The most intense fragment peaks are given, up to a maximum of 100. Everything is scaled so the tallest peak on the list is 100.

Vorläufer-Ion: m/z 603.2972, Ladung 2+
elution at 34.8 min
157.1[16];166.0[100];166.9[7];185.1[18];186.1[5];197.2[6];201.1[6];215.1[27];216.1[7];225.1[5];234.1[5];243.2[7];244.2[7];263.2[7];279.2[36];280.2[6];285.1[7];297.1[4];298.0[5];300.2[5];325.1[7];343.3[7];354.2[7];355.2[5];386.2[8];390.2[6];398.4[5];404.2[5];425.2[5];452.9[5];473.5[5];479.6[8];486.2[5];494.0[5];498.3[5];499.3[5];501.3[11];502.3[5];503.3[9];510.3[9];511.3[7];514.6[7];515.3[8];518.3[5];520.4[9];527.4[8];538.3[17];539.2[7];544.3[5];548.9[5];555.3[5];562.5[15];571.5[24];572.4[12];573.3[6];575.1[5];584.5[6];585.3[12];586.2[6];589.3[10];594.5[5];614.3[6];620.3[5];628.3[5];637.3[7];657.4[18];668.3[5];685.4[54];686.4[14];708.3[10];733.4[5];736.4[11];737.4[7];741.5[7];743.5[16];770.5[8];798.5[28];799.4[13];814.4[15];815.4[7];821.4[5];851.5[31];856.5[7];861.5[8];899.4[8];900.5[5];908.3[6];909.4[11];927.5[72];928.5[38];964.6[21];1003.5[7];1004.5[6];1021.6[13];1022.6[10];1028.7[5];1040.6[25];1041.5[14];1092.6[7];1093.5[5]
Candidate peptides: {"LADTHFIELM[Oxidation]": "99%"}
Modifications: oxidation on M10 | Elemental formula: C54H84N12O17S | Theoretical neutral mass: 1204.5798 Da | Bond coverage: 8 of 9 | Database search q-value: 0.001 | Precursor neutral mass: 1204.580 Da | Peptide ends: one end was not made by the enzyme | Order taken from the database: T4-H5
Fragment matches:
166.0 y1
927.5 b8
685.4 b6
928.5 b8 13C
279.2 y2
798.5 b7
1040.6 b9
185.1 b2
657.4 a6
538.3 b5
157.1 a2
1041.5 b9 13C
686.4 b6 13C
1021.6 y8
799.4 b7 13C
503.3 y4-H2O
520.4 b5-H2O
510.3 a5
770.5 a7
1092.6 y9
1003.5 y8-H2O
539.2 b5 13C
390.2 y3-H2O
300.2 b3
1093.5 y9 13C

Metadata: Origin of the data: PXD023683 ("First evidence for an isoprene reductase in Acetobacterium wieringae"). Sample conditions: organism: enrichment culture (Acetobacterium wieringae and Comamonas sp.); material: cells; medium: H2/bicarbonate minimal medium; treatment: isoprene; time: 10 days. Proteolysis: trypsin. Mass spectrometer: Orbitrap Fusion Lumos. Fragmentation method: HCD. MS2 resolution: low (0.5 m/z tolerance).